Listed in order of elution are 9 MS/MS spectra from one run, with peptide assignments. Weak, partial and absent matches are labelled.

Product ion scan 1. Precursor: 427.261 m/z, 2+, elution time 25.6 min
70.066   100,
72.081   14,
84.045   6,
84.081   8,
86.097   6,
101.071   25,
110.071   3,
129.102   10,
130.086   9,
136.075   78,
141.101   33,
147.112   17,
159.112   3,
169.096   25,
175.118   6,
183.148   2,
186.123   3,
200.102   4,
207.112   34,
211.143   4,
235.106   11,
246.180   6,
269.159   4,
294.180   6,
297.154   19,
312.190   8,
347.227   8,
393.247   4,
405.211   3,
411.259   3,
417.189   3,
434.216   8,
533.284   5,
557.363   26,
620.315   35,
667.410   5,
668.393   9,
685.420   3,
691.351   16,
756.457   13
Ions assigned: {"imm(P)": 70.07, "imm(V)": 72.08, "imm(Q-NH3)": 84.05, "imm(K-NH3)": 84.08, "imm(L/I)": 86.10, "imm(Q)": 101.07, "y_1-H2O": 129.10, "y_1-NH3": 130.09, "a_2": 141.10, "y_1": 147.11, "b_2": 169.10, "internal-PL-CO": 183.15, "internal-AQ": 200.10, "internal-PL": 211.14, "y_2": 246.18, "a_3": 269.16, "internal-PLT-H2O": 294.18, "b_3": 297.15, "internal-PLT": 312.19, "y_3": 347.23, "internal-PLTV": 411.26, "y_5": 557.36, "y_6-H2O": 667.41, "y_6-NH3": 668.39, "y_6": 685.42, "y_7": 756.46}
First choice: PAQPLTVK
Reliability: 90%
Likely co-fragmented peptide: YASVC[Carbamidomethyl]VR, 2+, precursor 427.71. Ions: y_1 175.12, b_2 235.11, y_3 434.22, y_4 533.28, y_5 620.32, y_6 691.35

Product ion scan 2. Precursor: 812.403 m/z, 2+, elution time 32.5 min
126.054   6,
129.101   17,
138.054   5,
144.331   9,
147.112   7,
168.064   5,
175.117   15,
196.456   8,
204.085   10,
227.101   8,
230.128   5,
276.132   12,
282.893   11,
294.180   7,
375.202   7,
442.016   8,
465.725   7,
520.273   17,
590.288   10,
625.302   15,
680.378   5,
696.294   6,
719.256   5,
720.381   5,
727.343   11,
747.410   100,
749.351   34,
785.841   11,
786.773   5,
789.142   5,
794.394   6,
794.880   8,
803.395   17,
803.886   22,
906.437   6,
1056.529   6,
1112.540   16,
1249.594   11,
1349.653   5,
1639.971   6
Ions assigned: {"y_1-H2O": 129.10, "y_1": 147.11, "b_2": 276.13, "b_3": 375.20, "y_6": 590.29, "y_12^2+": 625.30, "y_7": 727.34, "precursor-H2O^2+": 803.40, "precursor-NH3^2+": 803.89, "y_11": 1112.54, "y_12": 1249.59}
First choice: QFVHGNTIHGSGQNK
Reliability: 90%

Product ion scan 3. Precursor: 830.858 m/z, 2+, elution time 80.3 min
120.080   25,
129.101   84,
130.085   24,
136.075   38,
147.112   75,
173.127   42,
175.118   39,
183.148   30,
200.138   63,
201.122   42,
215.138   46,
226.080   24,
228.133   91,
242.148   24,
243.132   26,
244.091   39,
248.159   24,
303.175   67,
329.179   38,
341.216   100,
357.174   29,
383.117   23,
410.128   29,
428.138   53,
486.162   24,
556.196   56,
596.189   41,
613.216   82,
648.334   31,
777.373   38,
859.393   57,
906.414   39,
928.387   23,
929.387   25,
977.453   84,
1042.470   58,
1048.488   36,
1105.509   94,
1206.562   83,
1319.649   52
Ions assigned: {"y_1-H2O": 129.10, "y_1-NH3": 130.09, "y_1": 147.11, "b_4-H2O": 410.13, "b_4": 428.14, "b_5": 556.20, "b_6-NH3": 596.19, "b_6": 613.22, "y_5": 648.33, "y_6": 777.37, "y_7": 906.41, "y_8": 977.45, "y_9": 1048.49, "y_10": 1105.51}
First choice: [Gln->pyro-Glu]-QSDNQGAAEEMEQLK
Reliability: 99%

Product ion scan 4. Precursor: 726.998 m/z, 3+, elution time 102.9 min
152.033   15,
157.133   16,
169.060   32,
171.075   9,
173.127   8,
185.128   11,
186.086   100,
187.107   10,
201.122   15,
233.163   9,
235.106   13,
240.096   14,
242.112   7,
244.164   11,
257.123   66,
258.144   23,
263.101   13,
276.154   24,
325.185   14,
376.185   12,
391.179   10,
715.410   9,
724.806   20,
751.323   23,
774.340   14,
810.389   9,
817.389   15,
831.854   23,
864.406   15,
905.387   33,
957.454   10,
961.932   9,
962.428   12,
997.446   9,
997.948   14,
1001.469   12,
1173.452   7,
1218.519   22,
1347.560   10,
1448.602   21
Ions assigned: {"internal-AL-CO": 157.13, "b_2-NH3": 169.06, "internal-VT-CO": 173.13, "internal-AL": 185.13, "b_2": 186.09, "internal-VT": 201.12, "internal-FD-CO": 235.11, "b_3-NH3": 240.10, "b_3": 257.12, "y_2-H2O": 258.14, "internal-FD": 263.10, "y_2": 276.15, "internal-LFD": 376.19, "y_3": 391.18, "y_12^2+": 724.81, "y_6": 751.32, "y_13^2+": 774.34, "y_14^2+": 831.85, "y_7": 864.41, "y_15^2+": 905.39, "y_16^2+": 961.93, "y_16^2+ isotope": 962.43, "y_17^2+": 997.45, "y_17^2+ isotope": 997.95, "y_8": 1001.47, "y_10": 1218.52, "y_11": 1347.56, "y_12": 1448.60}
First choice: GQALFDVTEGC[Carbamidomethyl]HLSC[Carbamidomethyl]LDEK
Reliability: 99%

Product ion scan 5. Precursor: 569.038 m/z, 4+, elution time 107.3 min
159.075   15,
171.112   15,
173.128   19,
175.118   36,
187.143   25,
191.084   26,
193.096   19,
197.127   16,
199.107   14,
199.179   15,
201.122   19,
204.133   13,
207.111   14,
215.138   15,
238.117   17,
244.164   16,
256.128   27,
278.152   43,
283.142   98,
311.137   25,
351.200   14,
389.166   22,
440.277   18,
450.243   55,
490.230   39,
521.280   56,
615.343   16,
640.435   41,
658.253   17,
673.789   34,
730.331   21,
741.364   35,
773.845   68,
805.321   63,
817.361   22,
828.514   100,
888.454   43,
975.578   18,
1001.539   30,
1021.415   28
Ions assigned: {"a_2": 193.10, "internal-GPT-H2O": 238.12, "internal-GPT": 256.13, "y_2": 278.15, "y_4": 490.23, "b_6": 658.25, "b_7": 805.32, "y_8": 888.45, "y_9": 1001.54}
First choice: GYEHGNFVGPTIIGNVKPDMK
Reliability: 90%

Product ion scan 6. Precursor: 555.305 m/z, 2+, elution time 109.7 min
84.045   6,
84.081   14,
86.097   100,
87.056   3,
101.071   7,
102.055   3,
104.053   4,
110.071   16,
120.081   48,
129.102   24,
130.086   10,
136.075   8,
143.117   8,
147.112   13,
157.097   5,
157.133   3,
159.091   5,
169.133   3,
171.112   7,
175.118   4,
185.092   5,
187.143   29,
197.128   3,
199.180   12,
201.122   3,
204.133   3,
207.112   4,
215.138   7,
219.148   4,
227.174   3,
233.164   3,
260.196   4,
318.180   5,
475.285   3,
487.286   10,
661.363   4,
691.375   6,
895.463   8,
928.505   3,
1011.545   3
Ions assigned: {"imm(Q-NH3)": 84.05, "imm(K-NH3)": 84.08, "imm(L/I)": 86.10, "imm(Q)": 101.07, "imm(F)": 120.08, "y_1-H2O": 129.10, "y_1-NH3": 130.09, "y_1": 147.11, "imm(W)": 159.09, "a_2": 187.14, "b_2-H2O": 197.13, "internal-LS": 201.12, "b_2": 215.14, "y_2": 260.20, "y_4": 475.29, "y_5": 661.36, "y_7": 895.46}
First choice: TLSFWSQIK
Reliability: 99%

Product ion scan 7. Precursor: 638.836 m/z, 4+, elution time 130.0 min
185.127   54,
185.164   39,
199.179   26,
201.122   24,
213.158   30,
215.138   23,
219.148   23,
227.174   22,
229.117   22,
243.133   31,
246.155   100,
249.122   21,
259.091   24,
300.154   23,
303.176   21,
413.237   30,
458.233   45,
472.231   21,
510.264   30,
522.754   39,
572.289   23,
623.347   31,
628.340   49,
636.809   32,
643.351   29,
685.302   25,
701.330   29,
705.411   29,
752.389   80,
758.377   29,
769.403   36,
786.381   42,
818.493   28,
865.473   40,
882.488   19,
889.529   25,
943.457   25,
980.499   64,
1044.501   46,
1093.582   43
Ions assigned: {"a_2": 185.16, "internal-LL-CO": 199.18, "internal-VT": 201.12, "b_2": 213.16, "internal-LE-CO": 215.14, "internal-LL": 227.17, "internal-EV": 229.12, "internal-LE": 243.13, "y_2": 246.16, "internal-EE": 259.09, "internal-EGL": 300.15, "y_4": 458.23, "y_9^2+": 472.23, "y_10^2+": 522.75, "y_11^2+": 572.29, "y_12^2+": 636.81, "y_6": 643.35, "y_13^2+": 701.33, "y_7": 758.38, "b_8": 769.40, "y_15^2+": 786.38, "b_9": 882.49, "y_9": 943.46, "y_10": 1044.50}
First choice: VLLEAGEGLVGLEEVTGQDGKPDAR
Reliability: 99%

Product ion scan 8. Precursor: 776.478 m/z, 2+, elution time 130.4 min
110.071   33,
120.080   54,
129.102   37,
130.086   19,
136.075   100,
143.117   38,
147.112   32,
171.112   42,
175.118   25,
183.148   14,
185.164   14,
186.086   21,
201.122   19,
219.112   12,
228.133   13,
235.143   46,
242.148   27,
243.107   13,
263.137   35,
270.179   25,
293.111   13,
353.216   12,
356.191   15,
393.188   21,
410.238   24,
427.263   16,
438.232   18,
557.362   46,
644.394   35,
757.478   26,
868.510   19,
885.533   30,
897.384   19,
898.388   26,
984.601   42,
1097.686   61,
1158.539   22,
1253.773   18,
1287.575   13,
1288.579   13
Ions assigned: {"y_1-H2O": 129.10, "y_1-NH3": 130.09, "a_2": 143.12, "y_1": 147.11, "b_2": 171.11, "internal-GQG": 243.11, "internal-GVL": 270.18, "b_4": 356.19, "b_5-NH3": 438.23, "y_5": 557.36, "y_6": 644.39, "y_7": 757.48, "y_8-NH3": 868.51, "y_8": 885.53, "y_9": 984.60, "y_10": 1097.69, "y_12": 1253.77}
First choice: LGQGVLVQLSPSLIK
Reliability: 99%

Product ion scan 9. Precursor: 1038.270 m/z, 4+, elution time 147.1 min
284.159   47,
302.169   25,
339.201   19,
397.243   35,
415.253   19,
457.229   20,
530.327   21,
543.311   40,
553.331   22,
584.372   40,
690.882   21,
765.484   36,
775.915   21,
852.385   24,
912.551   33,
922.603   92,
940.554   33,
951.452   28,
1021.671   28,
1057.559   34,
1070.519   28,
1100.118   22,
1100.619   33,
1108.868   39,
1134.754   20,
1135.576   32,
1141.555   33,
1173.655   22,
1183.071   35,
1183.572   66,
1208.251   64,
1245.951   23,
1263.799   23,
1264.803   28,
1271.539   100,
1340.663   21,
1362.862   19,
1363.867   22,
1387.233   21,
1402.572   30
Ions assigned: {"b_3-H2O": 284.16, "b_3": 302.17, "b_4-H2O": 397.24, "b_4": 415.25, "y_4": 530.33, "y_10": 1057.56, "y_31^3+": 1141.56, "y_21^2+": 1183.07, "y_21^2+ isotope": 1183.57, "y_33^3+": 1208.25, "y_34^3+": 1245.95}
First choice: LTSLLAEVDTIEADSVKPLDDC[Carbamidomethyl]QSLIEHGVGQADELLR
Reliability: 60%

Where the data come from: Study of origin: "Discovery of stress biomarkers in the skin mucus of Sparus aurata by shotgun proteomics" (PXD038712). Species: Sparus aurata. Cleaved with trypsin. Instrument = Q Exactive.